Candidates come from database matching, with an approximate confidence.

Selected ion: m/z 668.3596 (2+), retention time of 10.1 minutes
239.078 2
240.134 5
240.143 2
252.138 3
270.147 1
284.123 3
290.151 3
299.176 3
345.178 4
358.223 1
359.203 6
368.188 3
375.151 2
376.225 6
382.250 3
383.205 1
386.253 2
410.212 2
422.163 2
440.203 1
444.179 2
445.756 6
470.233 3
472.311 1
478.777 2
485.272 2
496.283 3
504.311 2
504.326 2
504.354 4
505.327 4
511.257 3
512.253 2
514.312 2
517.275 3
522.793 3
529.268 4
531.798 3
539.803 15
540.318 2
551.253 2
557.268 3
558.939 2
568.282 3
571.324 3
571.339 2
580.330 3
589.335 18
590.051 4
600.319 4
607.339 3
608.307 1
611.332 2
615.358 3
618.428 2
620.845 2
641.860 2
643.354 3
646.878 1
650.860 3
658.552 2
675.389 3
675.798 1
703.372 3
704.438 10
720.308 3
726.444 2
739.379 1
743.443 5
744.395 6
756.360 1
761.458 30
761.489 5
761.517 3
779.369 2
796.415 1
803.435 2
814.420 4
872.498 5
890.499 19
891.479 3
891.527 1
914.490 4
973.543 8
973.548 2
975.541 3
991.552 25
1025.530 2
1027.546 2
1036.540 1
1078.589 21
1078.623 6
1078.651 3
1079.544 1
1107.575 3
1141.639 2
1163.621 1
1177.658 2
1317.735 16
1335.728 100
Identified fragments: {"376.225": "y3", "504.311": "y4", "704.438": "y6", "761.458": "y7", "890.499": "y8", "445.756": "y8^2", "991.552": "y9", "496.283": "y9^2", "1078.589": "y10", "539.803": "y10^2", "1177.658": "y11", "589.335": "y11^2", "345.178": "b4", "359.203": "y3-NH3", "743.443": "y7-H2O", "872.498": "y8-H2O", "973.543": "y9-H2O", "580.330": "y11-H2O^2", "240.134": "b3-H2O", "557.268": "b6-H2O", "1335.728": "precursor"}
Rank 1: GTVSTEGSIKQTK (99%)
Chemical formula: C55H98N16O22
Calculated monoisotopic mass: 1334.7042 Da
Matched intensity: 58%
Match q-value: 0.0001
Precursor neutral mass: 1334.705 Da
Order not fixed by the main ion series: G1-T2, S8-I9, Q11-K13

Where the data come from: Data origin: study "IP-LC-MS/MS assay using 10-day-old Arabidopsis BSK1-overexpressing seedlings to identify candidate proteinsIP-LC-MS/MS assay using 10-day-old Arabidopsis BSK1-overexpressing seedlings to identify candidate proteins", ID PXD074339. Sample: Arabidopsis thaliana. Experimental condition: material: seedlings; time: 10 days; extract: anti-GFP immunoprecipitation. Proteolysis was carried out with trypsin. Spectra were recorded on timsTOF Pro using CID fragmentation.